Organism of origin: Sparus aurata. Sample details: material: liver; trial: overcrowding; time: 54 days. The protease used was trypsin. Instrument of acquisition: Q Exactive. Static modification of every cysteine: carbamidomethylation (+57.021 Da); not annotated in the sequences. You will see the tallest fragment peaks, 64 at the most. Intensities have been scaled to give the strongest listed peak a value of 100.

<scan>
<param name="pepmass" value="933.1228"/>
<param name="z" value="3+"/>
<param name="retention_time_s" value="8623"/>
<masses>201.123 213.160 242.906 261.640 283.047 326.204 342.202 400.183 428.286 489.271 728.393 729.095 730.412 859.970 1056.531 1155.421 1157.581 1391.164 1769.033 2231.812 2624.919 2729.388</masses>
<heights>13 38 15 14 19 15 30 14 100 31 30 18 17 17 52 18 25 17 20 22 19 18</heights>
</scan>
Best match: IVEFLQSYDEITAMTGDGVNDAPALK
Assignment confidence: 90%
Mods: none | Share of listed intensity explained: 60% | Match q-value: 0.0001 | From protein: Sarcoplasmic/endoplasmic reticulum calcium ATPase 2 (ATP2A2, A0A671UJP1) | Protein positions: 696-721 | Organism: Sparus aurata | Observed mass: 2796.347 Da | Order not fixed by the main ion series: I1-V2, L5-Q6, S7-M14, G16-V19, N20-A22, P23-K26
Peak assignments: 428.286 is y4 | 728.393 is y7 | 1056.531 is y11 | 1157.581 is y12 | 213.160 is b2 | 342.202 is b3 | 489.271 is b4 | 730.412 is b6 | 400.183 is internal-VNDA